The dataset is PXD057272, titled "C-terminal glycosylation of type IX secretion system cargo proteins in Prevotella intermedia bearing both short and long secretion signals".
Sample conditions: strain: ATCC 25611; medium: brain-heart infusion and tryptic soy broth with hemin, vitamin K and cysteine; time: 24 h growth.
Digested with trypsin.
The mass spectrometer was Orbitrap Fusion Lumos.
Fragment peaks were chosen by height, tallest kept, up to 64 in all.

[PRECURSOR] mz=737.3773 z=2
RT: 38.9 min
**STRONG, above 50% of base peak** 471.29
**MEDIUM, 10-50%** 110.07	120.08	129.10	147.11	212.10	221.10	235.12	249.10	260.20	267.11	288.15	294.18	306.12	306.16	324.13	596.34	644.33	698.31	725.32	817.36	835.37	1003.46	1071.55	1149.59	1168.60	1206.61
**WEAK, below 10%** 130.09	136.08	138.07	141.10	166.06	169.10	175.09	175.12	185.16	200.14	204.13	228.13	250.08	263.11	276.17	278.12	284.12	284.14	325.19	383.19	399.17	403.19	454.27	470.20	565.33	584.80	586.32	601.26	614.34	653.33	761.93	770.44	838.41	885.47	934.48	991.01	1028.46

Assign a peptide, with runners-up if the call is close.
APHPWDALDPNLK - high

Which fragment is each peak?
471.29: y4
306.16: b3
110.07: Imm-H
129.10: y1-H2O
1168.60: y10
235.12: int. PH
698.31: int. PWDALD
147.11: y1
212.10: int. PN
288.15: b3-H2O
1003.46: b9
644.33: y11-H2O^2
260.20: y2
1071.55: y9
130.09: y1-NH3
325.19: int. PNL
228.13: int. NL
141.10: a2
454.27: y4-NH3
284.14: int. PW
885.47: y8
653.33: y11^2
470.20: int. PWDA
399.17: int. PWD
169.10: b2
770.44: y7
584.80: y10^2
586.32: y5
200.14: int. NL-CO

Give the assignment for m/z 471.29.
m/z 471.29 is assigned as y4, that is, the last 4 residues (PNLK), charge 1+.

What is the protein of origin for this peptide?
Small ribosomal subunit protein bS1 (hbp, Q8VUE2), residues 284 to 296; number of other genes with the same peptide: 3.

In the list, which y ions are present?
y1, y2, y4, y5, y7, y8, y9, y10 and y11.